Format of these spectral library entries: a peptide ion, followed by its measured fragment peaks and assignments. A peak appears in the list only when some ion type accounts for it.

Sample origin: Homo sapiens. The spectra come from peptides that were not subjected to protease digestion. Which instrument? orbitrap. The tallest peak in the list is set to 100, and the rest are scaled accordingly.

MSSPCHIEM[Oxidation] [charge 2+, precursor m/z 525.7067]
- 166.054 [57] <y1>
- 191.085 [100] <a2>
- 201.070 [45] <b2-18>
- 219.080 [34] <b2>
- 277.086 [28] <y2-18>
- 288.102 [36] <b3-18>
- 338.129 [80] <int(PCH)>
- 425.161 [55] <int(SPCH)>
- 451.213 [48] <int(PCHI)>
- 545.241 [33] <y4>
- 580.256 [41] <int(PCHIE)>
- 681.303 [40] <y6-64>
- 745.302 [87] <y6>
- 768.336 [29] <y7-64>
- 832.334 [30] <y7>
- 855.370 [28] <y8-64>
- 919.368 [41] <y8>
Est. probability: 99%